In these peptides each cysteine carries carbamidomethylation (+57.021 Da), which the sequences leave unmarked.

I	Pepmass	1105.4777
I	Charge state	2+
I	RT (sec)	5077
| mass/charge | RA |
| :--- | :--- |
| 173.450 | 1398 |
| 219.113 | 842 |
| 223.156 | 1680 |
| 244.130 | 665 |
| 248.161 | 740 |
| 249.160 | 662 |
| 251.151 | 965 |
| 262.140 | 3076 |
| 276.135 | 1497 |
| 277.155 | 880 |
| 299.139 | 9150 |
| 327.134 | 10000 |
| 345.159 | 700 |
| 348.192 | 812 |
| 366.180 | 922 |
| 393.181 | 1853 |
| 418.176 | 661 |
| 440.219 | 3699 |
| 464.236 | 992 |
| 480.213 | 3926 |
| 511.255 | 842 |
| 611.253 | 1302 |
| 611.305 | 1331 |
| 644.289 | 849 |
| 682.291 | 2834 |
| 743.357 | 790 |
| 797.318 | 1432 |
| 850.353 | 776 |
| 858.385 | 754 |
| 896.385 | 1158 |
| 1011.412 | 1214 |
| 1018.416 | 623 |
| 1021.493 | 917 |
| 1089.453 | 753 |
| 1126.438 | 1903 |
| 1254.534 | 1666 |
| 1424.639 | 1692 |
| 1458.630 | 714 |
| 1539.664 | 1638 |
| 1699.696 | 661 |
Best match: YYLACDGIKDDVDAMSMDK (prob. 0.99)
PTMs: only the fixed ones; Chemical formula: C93H144N22O34S3; Calculated mass: 2208.9377 Da; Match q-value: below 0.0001; Protein match: glutamate formimidoyltransferase (ftcD, D5RBK0); Location: 279-297; Species: Fusobacterium nucleatum
Fragment matches: y2+ (262.14), y3+ (393.18), y4+ (480.21), y5+ (611.25), y6+ (682.29), y7+ (797.32), y8+ (896.39), y9+ (1011.41), y10+ (1126.44), y11+ (1254.53), y13+ (1424.64), y14+ (1539.66), y15+ (1699.70), y15++ (850.35), b2+ (327.13), b3+ (440.22), b4+ (511.26), y2-H2O+ (244.13), a2+ (299.14), internal-YL-CO (249.16), internal-YL (277.16), internal-LAC (345.16), internal-YLA (348.19)

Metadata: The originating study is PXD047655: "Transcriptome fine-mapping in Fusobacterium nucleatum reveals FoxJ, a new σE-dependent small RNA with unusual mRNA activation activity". In terms of species, the sample is from Fusobacterium nucleatum subsp. nucleatum ATCC 23726. Recorded for this sample: strain: ATCC 23726; material: cells; genome: NZ_CP028109.1. Protease used: trypsin. Instrument and fragmentation method: Orbitrap Fusion, HCD.